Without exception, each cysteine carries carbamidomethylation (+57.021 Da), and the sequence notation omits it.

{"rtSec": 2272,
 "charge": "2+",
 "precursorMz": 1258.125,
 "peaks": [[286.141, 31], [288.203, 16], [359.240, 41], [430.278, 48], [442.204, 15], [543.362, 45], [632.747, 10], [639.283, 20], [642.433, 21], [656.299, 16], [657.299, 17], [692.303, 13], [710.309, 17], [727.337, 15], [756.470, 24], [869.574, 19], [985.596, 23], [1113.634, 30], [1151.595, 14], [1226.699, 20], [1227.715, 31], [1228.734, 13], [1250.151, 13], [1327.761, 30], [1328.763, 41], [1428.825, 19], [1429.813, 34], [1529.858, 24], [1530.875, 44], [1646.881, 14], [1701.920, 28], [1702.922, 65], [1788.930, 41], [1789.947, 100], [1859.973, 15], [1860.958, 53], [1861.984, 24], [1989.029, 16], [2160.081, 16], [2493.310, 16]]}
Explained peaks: y2 (288.203), y3 (359.240), y4 (430.278), y5 (543.362), y6 (642.433), y7 (756.470), y10 (1113.634), y11 (1226.699), y12 (1327.761), y13 (1428.825), y14 (1529.858), y16 (1701.920), y17 (1788.930), y18 (1859.973), b3 (286.141), b7 (656.299), b8 (727.337), b7-NH3 (639.283), b8-NH3 (710.309), y12 isotope (1328.763), y14 isotope (1530.875)
Candidate: DVAAGNQASGDTTTLEDLNVLAALR
Assignment confidence: highly likely
Molecular formula: C104H175N31O41 | Monoisotopic mass: 2514.2562 Da | Share of listed intensity explained: 54% | Bonds covered: 15 of 24 | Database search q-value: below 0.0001 | Protein: Acetyl-coenzyme A synthetase (acsA, Q1D984) | Protein positions: 630-654 | Species: Myxococcus xanthus | Neutral mass: 2514.235 Da

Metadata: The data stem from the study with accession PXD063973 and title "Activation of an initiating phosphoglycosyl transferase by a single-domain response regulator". Derived from Myxococcus xanthus DK 1622. Conditions of this sample: strain: DK1622 background; material: cells. Enzyme used for proteolysis: trypsin. MS2 spectra: HCD, acquired on Orbitrap Exploris 480.